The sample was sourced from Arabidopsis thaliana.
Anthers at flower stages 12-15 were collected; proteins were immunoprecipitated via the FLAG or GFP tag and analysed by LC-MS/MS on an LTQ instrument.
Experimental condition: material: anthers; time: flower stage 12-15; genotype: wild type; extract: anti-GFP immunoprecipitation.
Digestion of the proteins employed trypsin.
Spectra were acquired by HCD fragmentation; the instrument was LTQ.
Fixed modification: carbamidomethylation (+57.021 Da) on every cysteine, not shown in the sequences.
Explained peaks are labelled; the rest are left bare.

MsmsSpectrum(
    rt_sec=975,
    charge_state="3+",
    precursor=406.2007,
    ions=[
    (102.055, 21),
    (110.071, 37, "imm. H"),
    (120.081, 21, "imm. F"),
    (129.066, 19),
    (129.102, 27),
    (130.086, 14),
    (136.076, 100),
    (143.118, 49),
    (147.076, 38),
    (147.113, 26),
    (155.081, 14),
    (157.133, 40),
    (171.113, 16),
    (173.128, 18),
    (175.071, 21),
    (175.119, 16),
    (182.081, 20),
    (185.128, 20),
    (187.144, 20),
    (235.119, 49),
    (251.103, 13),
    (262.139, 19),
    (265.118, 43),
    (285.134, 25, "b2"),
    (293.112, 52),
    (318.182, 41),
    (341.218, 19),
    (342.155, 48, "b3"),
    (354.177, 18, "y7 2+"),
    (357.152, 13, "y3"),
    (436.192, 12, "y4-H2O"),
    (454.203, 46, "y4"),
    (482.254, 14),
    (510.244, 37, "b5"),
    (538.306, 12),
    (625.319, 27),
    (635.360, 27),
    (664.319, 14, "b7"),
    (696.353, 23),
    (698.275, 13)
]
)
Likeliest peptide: HFGPAPGVPHSN (0.99)
Modifications: none; Molecular formula: C55H77N17O15; Calculated mass: 1215.5785 Da; Error: +1.4 ppm; Explained intensity: 25%; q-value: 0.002; Residues whose order the peaks leave open: H1-F2, P4-A5, P6-G7, H10-N12